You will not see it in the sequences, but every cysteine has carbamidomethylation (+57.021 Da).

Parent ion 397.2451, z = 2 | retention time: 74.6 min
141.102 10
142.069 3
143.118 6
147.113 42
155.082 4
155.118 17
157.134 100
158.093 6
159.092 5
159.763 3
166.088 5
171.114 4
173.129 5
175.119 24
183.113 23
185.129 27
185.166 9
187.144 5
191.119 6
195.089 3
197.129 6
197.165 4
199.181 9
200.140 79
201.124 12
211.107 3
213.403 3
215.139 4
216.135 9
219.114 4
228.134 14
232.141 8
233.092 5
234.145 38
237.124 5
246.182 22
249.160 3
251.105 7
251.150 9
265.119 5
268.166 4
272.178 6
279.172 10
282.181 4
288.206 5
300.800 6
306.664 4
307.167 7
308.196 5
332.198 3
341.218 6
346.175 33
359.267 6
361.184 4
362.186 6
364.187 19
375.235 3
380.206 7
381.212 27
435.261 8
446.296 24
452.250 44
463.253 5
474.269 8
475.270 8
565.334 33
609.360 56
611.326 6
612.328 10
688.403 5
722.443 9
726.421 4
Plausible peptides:
* ALYSLVK (confidence 0.99)
Chemical formula: C38H64N8O10
Precursor error: +1.4 ppm
Intensity explained: 37%
Observed mass: 792.476 Da
Peak identities: 157.134 a2, 609.360 y5, 147.113 y1, 346.175 int LYS-H2O, 185.129 b2, 446.296 y4, 246.182 y2, 364.187 int LYS, 722.443 y6, 359.267 y3, 463.253 int YSLV, 215.139 y4-NH3++

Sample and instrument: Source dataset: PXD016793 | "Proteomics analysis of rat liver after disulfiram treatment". Source organism: Rattus norvegicus. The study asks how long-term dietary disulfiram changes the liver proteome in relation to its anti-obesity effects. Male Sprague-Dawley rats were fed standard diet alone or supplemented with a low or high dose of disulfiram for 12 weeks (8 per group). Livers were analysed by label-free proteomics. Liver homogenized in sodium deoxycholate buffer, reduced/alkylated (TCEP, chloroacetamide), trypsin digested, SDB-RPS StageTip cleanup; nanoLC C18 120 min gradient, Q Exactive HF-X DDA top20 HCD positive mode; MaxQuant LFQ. The sample: strain: Sprague-Dawley; material: liver; treatment: none (standard diet alone); dose: 0 mg/kg body weight; medium: standard diet; time: 12 weeks. Protease: trypsin. Fragmentation was done with HCD.